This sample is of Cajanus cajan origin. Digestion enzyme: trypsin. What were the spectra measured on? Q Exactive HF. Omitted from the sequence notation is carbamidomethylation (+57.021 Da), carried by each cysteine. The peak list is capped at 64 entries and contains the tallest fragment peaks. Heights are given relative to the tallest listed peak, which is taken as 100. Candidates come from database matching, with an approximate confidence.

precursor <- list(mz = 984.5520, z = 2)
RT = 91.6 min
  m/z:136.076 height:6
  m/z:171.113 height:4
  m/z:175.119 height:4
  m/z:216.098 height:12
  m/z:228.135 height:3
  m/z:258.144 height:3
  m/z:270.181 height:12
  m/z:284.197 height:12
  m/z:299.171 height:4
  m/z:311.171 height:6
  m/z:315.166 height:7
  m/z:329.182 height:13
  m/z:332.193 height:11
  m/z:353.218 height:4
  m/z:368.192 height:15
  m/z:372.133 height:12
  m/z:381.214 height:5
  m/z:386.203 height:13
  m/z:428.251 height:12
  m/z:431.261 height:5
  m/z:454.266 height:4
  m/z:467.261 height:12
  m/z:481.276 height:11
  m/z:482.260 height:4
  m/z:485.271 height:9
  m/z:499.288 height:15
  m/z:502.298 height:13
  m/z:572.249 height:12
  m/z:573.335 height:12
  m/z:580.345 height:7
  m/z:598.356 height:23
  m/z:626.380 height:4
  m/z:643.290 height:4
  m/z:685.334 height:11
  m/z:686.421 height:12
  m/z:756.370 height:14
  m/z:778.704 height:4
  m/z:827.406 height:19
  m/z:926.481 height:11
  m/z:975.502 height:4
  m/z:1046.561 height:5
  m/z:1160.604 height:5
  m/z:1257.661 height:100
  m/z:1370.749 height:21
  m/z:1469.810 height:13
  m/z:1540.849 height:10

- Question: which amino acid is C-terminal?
  The residue is lysine (K).

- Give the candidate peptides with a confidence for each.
  LSQVAVIPNCSILAAVGQK
Est. probability: 0.99
Other possibilities: nothing close

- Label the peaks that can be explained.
  - y3, 332.193
- y4, 431.261
- y5, 502.298
- y6, 573.335
- y7, 686.421
- y10, 1046.561
- y11, 1160.604
- y12, 1257.661
- y13, 1370.749
- y14, 1469.810
- y15, 1540.849
- b3, 329.182
- b4, 428.251
- b5, 499.288
- b6, 598.356
- y2-NH3, 258.144
- y3-NH3, 315.166
- y5-NH3, 485.271
- b3-H2O, 311.171
- b5-H2O, 481.276
- b5-NH3, 482.260
- b6-H2O, 580.345
- int. VA, 171.113
- int. SQ, 216.098
- int. QV, 228.135
- int. VAV, 270.181
- int. AVI, 284.197
- int. QVA, 299.171
- int. PNC, 372.133
- int. SQVA, 386.203
- int. PNCSI, 572.249
- int. PNCSIL, 685.334

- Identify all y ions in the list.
  y3, y4, y5, y6, y7, y10, y11, y12, y13, y14 and y15.

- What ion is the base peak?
  The peak at m/z 1257.661 is assigned to y12, which represents the last 12 residues (PNCSILAAVGQK), charge 1+.

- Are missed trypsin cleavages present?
  Zero missed sites.

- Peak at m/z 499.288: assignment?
  You are looking at b5 at m/z 499.288, which corresponds to the first 5 residues (LSQVA), charge 1+.